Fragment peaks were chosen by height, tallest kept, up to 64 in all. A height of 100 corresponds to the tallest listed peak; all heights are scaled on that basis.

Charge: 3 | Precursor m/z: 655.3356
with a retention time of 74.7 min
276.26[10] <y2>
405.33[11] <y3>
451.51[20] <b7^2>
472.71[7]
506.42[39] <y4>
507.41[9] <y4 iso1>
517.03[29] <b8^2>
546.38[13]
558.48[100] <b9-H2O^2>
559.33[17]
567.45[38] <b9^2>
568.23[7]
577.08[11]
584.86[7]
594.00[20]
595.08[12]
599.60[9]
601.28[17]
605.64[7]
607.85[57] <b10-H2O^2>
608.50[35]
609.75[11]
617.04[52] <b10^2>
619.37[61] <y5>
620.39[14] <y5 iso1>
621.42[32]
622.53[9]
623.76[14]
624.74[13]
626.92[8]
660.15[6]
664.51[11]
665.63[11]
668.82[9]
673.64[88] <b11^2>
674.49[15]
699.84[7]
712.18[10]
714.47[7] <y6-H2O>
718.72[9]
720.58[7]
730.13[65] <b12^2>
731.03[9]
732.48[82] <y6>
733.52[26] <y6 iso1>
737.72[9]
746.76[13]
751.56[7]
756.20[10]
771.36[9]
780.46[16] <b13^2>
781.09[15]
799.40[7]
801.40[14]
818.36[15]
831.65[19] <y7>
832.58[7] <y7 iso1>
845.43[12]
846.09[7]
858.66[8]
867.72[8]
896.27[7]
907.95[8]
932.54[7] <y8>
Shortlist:
#1 SVRHYEEMTVLLTETR, probability 99%
Mods: none
Monoisotopic mass: 1962.9833 Da
Precursor error: +0.8 ppm
Share of listed intensity explained: 61%
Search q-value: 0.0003
Taxon: Haloferax volcanii

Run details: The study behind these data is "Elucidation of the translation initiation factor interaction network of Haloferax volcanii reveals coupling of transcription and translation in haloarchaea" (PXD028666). The origin of the sample is Haloferax volcanii. The proteins underwent trypsin digestion. Note that the data were acquired on LTQ Orbitrap Velos with CID fragmentation. MS2 resolution: low (0.5 m/z tolerance).